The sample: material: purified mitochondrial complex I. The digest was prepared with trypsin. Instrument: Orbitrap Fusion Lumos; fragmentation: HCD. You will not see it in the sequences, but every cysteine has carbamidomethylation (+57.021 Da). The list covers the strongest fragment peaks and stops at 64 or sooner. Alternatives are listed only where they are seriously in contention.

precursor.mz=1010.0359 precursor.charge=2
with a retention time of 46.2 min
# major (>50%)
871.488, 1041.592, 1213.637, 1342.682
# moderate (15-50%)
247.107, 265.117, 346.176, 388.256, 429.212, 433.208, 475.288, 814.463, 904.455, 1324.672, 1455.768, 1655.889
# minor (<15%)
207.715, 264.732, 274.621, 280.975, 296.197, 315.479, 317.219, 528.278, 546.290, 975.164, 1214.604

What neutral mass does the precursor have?
Take the m/z, subtract 1.00728, multiply what remains by 2, and you get 2018.057 Da.

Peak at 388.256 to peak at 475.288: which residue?
The peaks are 87.032 apart, matching serine (S) with residue mass 87.032.

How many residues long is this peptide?
Length: 20 residues.

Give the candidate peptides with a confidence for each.
YTVSLIEGDGIGPEISAAVK, 99%

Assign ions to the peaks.
247.11 [b2-H2O], 265.12 [b2], 317.22 [y3], 346.18 [b3-H2O], 388.26 [y4], 433.21 [b4-H2O], 475.29 [y5], 546.29 [b5-H2O], 814.46 [y8], 871.49 [y9], 1041.59 [y11], 1213.64 [y13], 1324.67 [y14-H2O], 1342.68 [y14], 1455.77 [y15], 1655.89 [y17]

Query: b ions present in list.
b2.

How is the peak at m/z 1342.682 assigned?
The peak at m/z 1342.682 is assigned to y14, which represents the last 14 residues (EGDGIGPEISAAVK), charge 1+.

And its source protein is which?
Isocitrate dehydrogenase [NAD] subunit 2, mitochondrial (CTHT_0033640, G0S5U4, Chaetomium thermophilum), residues 52 to 71.

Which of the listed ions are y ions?
y3, y4, y5, y8, y9, y11, y13, y14, y15 and y17.